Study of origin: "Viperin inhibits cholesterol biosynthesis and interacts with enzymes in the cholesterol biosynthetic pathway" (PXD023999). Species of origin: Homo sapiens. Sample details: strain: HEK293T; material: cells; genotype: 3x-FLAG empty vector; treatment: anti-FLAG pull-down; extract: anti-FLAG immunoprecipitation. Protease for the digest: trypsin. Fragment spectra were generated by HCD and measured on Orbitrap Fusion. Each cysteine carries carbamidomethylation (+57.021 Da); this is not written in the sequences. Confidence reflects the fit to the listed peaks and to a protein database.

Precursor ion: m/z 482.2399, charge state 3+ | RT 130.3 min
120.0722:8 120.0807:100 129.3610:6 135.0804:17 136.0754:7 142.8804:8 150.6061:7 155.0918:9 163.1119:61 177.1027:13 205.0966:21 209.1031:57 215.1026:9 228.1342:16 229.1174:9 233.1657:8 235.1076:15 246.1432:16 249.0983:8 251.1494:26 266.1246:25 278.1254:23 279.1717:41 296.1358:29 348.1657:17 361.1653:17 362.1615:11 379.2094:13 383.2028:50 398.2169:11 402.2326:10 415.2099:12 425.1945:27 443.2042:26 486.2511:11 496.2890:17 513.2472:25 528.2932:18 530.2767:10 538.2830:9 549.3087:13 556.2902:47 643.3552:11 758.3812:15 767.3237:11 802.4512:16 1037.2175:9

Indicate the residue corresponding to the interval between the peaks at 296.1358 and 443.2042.
Observed 147.0684, residue mass 147.0684, matched to phenylalanine (F).

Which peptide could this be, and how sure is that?
AHSFLMDFIHQV (very strong)

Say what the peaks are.
246.1432 is y2, 383.2028 is y3, 496.2890 is y4, 643.3552 is y5, 758.3812 is y6, 209.1031 is b2, 296.1358 is b3, 443.2042 is b4, 556.2902 is b5, 228.1342 is y2-18, 229.1174 is y2-17, 278.1254 is b3-18, 425.1945 is b4-18, 538.2830 is b5-18, 415.2099 is a4, 528.2932 is a5, 235.1076 is SF internal, 251.1494 is IH internal, 266.1246 is HQ internal, 379.2094 is IHQ internal, 398.2169 is FIH internal, 513.2472 is DFIH internal, 120.0807 is immonium F

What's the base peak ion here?
The ion immonium F accounts for m/z 120.0807: the immonium ion of phenylalanine.